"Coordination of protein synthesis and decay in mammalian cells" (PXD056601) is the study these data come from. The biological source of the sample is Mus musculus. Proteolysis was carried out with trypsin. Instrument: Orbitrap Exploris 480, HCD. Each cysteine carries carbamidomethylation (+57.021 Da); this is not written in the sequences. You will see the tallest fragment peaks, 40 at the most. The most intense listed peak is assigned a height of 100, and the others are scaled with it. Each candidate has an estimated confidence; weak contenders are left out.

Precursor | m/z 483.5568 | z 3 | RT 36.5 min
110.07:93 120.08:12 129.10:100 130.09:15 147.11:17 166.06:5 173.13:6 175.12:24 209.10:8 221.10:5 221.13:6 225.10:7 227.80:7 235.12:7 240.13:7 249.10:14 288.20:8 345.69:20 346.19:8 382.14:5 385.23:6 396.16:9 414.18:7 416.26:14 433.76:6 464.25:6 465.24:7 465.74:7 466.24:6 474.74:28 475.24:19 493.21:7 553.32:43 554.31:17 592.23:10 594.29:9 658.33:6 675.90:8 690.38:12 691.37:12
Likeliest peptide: SKTFPACDGSHNK
Confidence: possible
Ions assigned: 110.07: imm(H) | 120.08: imm(F) | 129.10: y1-H2O | 130.09: y1-NH3 | 147.11: y1 | 396.16: int GSHN | 464.25: b4 | 493.21: y9++